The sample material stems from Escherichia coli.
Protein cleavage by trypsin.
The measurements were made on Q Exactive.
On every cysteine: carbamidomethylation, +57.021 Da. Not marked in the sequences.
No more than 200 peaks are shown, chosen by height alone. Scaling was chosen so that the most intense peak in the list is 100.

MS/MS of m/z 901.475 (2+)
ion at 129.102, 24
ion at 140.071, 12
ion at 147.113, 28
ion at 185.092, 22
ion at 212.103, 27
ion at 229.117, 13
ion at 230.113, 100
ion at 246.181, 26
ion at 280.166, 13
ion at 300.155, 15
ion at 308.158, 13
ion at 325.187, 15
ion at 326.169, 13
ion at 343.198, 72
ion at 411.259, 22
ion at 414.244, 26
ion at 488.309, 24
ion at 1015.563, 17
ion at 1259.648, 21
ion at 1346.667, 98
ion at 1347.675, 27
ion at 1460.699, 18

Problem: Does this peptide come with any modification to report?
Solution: None to report.

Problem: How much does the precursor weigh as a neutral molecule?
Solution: Neutral mass: 1800.935 Da; formula: (m/z − 1.00728) × 2.

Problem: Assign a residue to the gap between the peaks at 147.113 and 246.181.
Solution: The interval measures 99.068 and matches valine (V), residue mass 99.068.

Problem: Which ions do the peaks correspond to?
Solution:
147.113	y1+
246.181	y2+
488.309	y4+
1015.563	y9+
1259.648	y11+
1346.667	y12+
230.113	b2+
343.198	b3+
129.102	y1-H2O+
212.103	b2-H2O+
325.187	b3-H2O+
326.169	b3-NH3+
229.117	internal VE
1347.675	y12+ M+1

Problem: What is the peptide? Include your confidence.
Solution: QTLLSDEDAELVEIVK (confident, 99%)

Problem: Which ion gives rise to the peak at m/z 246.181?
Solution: Assignment for m/z 246.181: y2+, i.e. the last 2 residues (VK), charge 1+.

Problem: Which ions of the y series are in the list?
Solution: y1, y2, y4, y9, y11 and y12.

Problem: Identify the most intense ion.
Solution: That's b2+ at m/z 230.113, in other words the first 2 residues (QT), charge 1+.